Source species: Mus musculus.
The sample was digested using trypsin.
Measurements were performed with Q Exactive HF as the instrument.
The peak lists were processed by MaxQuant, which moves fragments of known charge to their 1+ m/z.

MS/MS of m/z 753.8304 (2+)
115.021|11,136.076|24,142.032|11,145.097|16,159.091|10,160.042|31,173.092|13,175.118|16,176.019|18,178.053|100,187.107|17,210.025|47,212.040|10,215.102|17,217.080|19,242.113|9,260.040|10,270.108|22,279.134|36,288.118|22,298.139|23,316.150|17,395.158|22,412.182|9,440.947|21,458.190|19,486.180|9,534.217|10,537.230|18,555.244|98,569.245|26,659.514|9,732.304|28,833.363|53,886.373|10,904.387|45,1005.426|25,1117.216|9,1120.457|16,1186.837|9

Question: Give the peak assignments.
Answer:
ion	m/z
y1	175.118
y4	569.245
y5	732.304
y6	833.363
y7	904.387
y8	1005.426
y9	1120.457
b2	215.102
b3	316.150
y7-H2O	886.373
b3-H2O	298.139
a2	187.107
int(DTA-H2O)	270.108
int(DTA)	288.118
Imm-Y	136.076

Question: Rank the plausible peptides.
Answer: VDTADTATYYC[Carbamidomethyl]AR
ID confidence: 99%

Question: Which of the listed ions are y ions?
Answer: y1, y4, y5, y6, y7, y8 and y9.